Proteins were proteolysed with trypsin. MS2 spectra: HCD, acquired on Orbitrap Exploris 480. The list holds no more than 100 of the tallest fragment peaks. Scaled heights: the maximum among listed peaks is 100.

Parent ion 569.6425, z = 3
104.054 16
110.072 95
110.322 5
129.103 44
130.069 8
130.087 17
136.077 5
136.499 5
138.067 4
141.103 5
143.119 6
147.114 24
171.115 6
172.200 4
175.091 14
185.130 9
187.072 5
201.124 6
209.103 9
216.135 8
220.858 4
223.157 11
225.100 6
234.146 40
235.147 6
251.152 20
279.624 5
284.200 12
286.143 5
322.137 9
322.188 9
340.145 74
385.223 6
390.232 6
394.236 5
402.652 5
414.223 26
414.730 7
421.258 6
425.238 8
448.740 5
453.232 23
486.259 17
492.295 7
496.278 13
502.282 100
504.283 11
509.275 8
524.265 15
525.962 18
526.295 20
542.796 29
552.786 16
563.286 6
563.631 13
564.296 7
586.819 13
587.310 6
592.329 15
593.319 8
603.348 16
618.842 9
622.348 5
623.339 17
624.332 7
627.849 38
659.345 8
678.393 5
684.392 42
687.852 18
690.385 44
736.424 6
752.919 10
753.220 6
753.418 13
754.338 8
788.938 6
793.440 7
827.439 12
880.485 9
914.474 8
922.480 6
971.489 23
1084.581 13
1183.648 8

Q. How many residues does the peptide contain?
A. Residues: 17.

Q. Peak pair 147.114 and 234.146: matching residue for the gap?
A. Taking the difference yields 87.032, in agreement with serine (S), residue mass 87.032.

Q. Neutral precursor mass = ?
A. Neutral mass: 1705.906 Da; formula: (m/z − 1.00728) × 3.

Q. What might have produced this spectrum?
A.
* MAHLAVLGSHSVNGVSK (almost certain, 99%)

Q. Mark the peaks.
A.
- 502.282: y15+++
- 110.072: imm H
- 340.145: b3+
- 690.385: y7+
- 129.103: y1-H2O+
- 684.392: y14++
- 234.146: y2+
- 627.849: y13++
- 542.796: y11++
- 414.223: y8++
- 147.114: y1+
- 971.489: y10+
- 453.232: b4+
- 526.295: y16+++ isotope
- 251.152: int HL
- 687.852: b14++
- 525.962: y16+++
- 623.339: b6+
- 130.087: y1-NH3+
- 486.259: y5-H2O+
- 603.348: y6+
- 104.054: imm M
- 552.786: b11++
- 524.265: b5+
- 592.329: y12++
- 175.091: a2+
- 753.418: y15++ isotope
- 563.631: p-H2O+++
- 1084.581: y11+
- 827.439: y8+
- 284.200: int LAV
- 504.283: y5+
- 223.157: int HL-CO
- 752.919: y15++
- 880.485: b9+
- 209.103: int AH
- 322.137: b3-H2O+
- 185.130: int LA
- 618.842: y13-H2O++
- 322.188: int AHL
- 593.319: b12-H2O++
- 509.275: b10++
- 914.474: y9+
- 659.345: b13++
- 216.135: y2-H2O+
- 1183.648: y12+
- 425.238: a4+
- 793.440: b8+
- 171.115: int AV
- 421.258: int HLAV
- 143.119: int AV-CO
- 225.100: int SH
- 390.232: y4+
- 736.424: b7+
- 448.740: y9-H2O++